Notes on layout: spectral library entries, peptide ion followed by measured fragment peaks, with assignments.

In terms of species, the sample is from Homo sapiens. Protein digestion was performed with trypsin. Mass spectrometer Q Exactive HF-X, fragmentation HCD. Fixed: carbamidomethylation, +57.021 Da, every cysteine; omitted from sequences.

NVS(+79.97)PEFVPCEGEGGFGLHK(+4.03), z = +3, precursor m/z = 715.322
214.119	174	b2
219.150	52	?
227.103	189	int PE
230.096	231	int PC-CO
258.091	316	int PC
265.058	39	int S(+79.97)P
265.130	32	?
266.114	60	?
270.188	124	y2-H2O
277.120	39	int EF
283.140	309	b3-H3PO4
288.197	204	y2
290.081	54	int CE
296.124	295	?
300.328	31	?
300.368	44	?
360.209	55	y7²⁺
374.172	363	int PEF
381.118	184	b3
387.133	208	int PCE
394.101	99	int S(+79.97)PE
415.199	40	?
425.180	31	?
428.036	38	?
443.193	121	?
444.156	68	int PCEG
445.245	125	?
453.245	49	y9²⁺
458.303	110	y4
473.242	141	int PEFV
492.211	34	?
508.761	40	y10-H2O²⁺
509.237	36	b5-H3PO4
513.172	38	?
514.266	74	?
524.253	57	?
525.237	30	?
541.172	52	int S(+79.97)PEF
542.263	288	?
552.246	51	?
569.283	65	?
571.246	44	?
573.201	111	int PCEGE
580.247	41	?
597.781	101	y11²⁺
605.370	43	y5
607.214	61	b5
611.288	47	?
611.960	66	?
623.323	41	?
628.309	36	?
637.301	143	y12-H2O²⁺
639.280	109	?
640.269	35	?
641.333	82	?
645.803	87	?
646.306	839	y12²⁺
651.315	73	?
656.305	263	b6-H3PO4
657.300	82	?
658.316	38	?
662.393	120	y6
695.839	85	y13²⁺
701.410	37	?
710.356	31	?
718.410	31	?
719.417	424	y7
726.288	53	a6
727.368	67	?
737.367	42	?
738.349	170	?
754.286	81	b6
755.373	625	b7-H3PO4
769.875	30	?
773.361	35	?
848.461	116	y8
853.347	59	b7
882.425	66	y16²⁺
887.466	66	y9-H2O
904.475	50	?
905.480	568	y9
916.927	32	y17-H3PO4²⁺
971.455	49	?
986.419	33	?
1004.415	54	?
1005.431	31	?
1013.473	30	?
1016.517	143	y10-H2O
1033.522	31	?
1034.522	331	y10
1141.481	107	?
1159.489	87	?
1177.533	29	y11-NH3
1194.559	191	y11
1247.590	69	?
1273.600	136	y12-H2O
1290.615	89	?
1291.608	999	y12
1390.669	91	y13
1538.765	31	?
Certainty: confident, 99%